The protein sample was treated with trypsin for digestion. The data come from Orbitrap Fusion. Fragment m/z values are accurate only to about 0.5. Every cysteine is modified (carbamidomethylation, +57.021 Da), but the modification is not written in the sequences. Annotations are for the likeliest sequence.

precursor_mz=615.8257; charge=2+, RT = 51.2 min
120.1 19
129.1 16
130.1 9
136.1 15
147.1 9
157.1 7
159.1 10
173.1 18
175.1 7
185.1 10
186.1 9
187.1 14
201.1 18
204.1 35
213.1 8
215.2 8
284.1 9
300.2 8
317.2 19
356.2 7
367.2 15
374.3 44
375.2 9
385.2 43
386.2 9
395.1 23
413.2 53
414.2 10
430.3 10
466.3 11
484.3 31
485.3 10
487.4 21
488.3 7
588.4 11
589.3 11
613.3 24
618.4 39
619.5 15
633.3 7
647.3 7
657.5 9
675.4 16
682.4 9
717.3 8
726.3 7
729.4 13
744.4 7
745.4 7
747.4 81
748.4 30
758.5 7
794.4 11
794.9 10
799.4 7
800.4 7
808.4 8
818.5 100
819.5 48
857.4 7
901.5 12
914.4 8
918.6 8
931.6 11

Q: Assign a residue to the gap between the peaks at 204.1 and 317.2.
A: The gap amounts to 113.1; the matching residue is leucine or isoleucine (L/I) at residue mass 113.1.

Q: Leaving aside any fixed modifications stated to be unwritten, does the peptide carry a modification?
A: Modified: yes (cyclisation to pyroglutamate on the N-terminus).

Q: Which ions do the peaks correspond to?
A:
147.1,y(1)
204.1,y(2)
317.2,y(3)
374.3,y(4)
487.4,y(5)
618.4,y(6)
747.4,y(7)
818.5,y(8)
931.6,y(9)
213.1,b(2)
413.2,b(4)
484.3,b(5)
613.3,b(6)
744.4,b(7)
857.4,b(8)
914.4,b(9)
129.1,y(1)-18
187.1,y(2)-17
356.2,y(4)-18
729.4,y(7)-18
395.1,b(4)-18
726.3,b(7)-18
185.1,a(2)
385.2,a(4)
300.2,b(3) or y(3)-17
466.3,b(5)-18 or y(9)(2+)
375.2,y(4) 13C
414.2,b(4) 13C
485.3,b(5) 13C
488.3,y(5) 13C
619.5,y(6) 13C
748.4,y(7) 13C
819.5,y(8) 13C

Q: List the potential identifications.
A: (pyro)-QTSLAEMLGLGK - high, 99%

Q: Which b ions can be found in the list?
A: b2, b4, b5, b6, b7, b8 and b9.

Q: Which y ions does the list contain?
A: y1, y2, y3, y4, y5, y6, y7, y8 and y9.

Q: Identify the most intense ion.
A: m/z 818.5 corresponds to y(8), i.e. the last 8 residues (AEMLGLGK), charge 1+.